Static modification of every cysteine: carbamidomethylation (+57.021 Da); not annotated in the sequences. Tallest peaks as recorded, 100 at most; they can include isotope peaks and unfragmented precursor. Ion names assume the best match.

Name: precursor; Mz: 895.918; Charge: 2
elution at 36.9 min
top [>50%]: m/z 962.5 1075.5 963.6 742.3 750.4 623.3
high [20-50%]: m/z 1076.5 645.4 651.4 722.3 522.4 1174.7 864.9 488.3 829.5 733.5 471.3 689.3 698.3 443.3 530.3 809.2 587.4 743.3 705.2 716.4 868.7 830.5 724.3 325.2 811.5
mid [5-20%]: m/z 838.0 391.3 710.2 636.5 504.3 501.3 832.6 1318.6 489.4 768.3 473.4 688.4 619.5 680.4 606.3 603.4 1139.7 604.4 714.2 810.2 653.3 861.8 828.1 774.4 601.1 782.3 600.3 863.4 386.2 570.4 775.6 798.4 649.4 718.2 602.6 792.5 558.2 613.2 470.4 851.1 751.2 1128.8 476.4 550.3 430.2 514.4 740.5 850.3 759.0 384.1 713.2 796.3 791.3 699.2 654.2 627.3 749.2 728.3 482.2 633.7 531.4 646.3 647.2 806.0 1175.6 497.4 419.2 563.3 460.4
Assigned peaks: 386.2 = y4 | 473.4 = y5 +S | 530.3 = y6 +G | 645.4 = y7 +N[+0.9840] | 774.4 = y8 +E | 962.5 = y10 +ST | 1075.5 = y11 +L | 1174.7 = y12 +V | 488.3 = b5 | 716.4 = b7 +EV | 829.5 = b8 +L | 1318.6 = b13 | 627.3 = y7-H2O | 698.3 = b7-H2O | 811.5 = b8-H2O | 688.4 = a7 | 531.4 = y6 13C | 646.3 = y7 13C | 699.2 = b7-H2O 13C | 830.5 = b8 13C | 963.6 = y10 13C | 1076.5 = y11 13C | 1175.6 = y12 13C
Candidates, best first:
1. ISDDGEVLSTEN[+0.9840]GSPAAK | highly likely
Mods: deamidation on N12
Molecular formula: C73H119N19O33
From protein: C3H1-type domain-containing protein (TCDM_00692, V5DT45)
Residues whose order the peaks leave open: I1-G5, S9-T10, P15-K18

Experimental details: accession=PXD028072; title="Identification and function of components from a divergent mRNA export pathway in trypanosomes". The sample under study is from Trypanosoma cruzi Dm28c. Enzyme used for proteolysis: trypsin. Data were collected on LTQ Orbitrap XL ETD. Fragment masses are of low resolution, good to about 0.5 m/z.